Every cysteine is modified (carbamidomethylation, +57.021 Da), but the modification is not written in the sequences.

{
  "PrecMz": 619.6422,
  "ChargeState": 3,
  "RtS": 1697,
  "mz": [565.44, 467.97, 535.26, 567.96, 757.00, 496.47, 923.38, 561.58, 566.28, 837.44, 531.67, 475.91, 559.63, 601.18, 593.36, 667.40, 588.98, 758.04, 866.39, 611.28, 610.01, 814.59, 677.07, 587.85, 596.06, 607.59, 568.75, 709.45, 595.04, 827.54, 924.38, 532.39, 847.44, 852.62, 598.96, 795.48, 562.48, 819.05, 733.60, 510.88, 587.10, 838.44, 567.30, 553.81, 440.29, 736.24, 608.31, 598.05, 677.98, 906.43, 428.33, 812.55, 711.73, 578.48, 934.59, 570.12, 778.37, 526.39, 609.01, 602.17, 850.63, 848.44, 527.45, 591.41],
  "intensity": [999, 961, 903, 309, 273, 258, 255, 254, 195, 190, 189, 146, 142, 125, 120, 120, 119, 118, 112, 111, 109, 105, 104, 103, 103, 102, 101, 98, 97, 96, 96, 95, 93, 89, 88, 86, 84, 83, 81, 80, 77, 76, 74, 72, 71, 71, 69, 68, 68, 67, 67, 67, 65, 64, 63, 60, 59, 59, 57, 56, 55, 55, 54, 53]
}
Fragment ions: y10(2+) = 467.97, y11(2+) = 496.47, b11 = 923.38, y9 = 837.44, y12(2+) = 531.67, y7 = 667.40, y13(2+) = 588.98, b10 = 866.39, b14(2+) = 596.06, y16(2+) = 709.45, b19(2+) = 827.54, b11 isotope = 924.38, b9 = 795.48, b12(2+) = 510.88, y9 isotope = 838.44, y10 = 934.59
Putative IDs:
* VGP(+15.99)P(+15.99)GPSGNAGPP(+15.99)GPP(+15.99)GPVGK (25%)
* VGPP(+15.99)GP(+15.99)SGNAGPP(+15.99)GPP(+15.99)GPVGK (10%)
Same sequence; the site is what is uncertain.

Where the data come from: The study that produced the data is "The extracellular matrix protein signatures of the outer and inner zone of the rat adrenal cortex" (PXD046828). Sample: Rattus norvegicus. Experimental condition: strain: Sprague-Dawley; extract: decellularized extracellular matrix; sex: female. Digested with trypsin. How were the spectra acquired? On LTQ Orbitrap Velos, using CID. Fragment m/z values are accurate only to about 0.5.